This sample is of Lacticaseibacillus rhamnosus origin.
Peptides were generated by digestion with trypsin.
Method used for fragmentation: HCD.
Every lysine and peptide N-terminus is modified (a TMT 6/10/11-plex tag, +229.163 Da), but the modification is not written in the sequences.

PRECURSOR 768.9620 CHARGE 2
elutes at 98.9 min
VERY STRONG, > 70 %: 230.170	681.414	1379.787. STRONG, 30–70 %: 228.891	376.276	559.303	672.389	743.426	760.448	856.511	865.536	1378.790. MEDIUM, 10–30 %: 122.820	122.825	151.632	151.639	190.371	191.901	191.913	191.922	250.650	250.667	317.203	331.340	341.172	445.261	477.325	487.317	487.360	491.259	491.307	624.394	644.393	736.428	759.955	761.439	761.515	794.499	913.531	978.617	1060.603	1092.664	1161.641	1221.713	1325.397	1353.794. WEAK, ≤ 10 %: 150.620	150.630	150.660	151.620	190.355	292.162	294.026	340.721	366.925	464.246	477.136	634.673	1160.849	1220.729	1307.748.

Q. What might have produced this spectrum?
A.
1) SQNIAIGFTK | confident

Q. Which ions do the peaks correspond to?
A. 230.170 [cleaved tag] | 317.203 [b1] | 376.276 [y1] | 445.261 [b2] | 477.325 [y2] | 559.303 [b3] | 624.394 [y3] | 644.393 [a4] | 672.389 [b4] | 681.414 [y4] | 743.426 [b5] | 759.955 [parent-18^2] | 760.448 [parent-17^2] | 794.499 [y5] | 856.511 [b6] | 865.536 [y6] | 913.531 [b7] | 978.617 [y7] | 1060.603 [b8] | 1092.664 [y8] | 1161.641 [b9] | 1220.729 [y9]

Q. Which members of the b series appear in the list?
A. b1, b2, b3, b4, b5, b6, b7, b8 and b9.

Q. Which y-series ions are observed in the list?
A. y1, y2, y3, y4, y5, y6, y7, y8 and y9.

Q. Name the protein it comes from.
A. NADPH:quinone reductase (BWR10_03280, A0A508YPS6), residues 2 to 11.

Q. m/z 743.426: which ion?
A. Peak at m/z 743.426, assigned b5: the first 5 residues (SQNIA), charge 1+.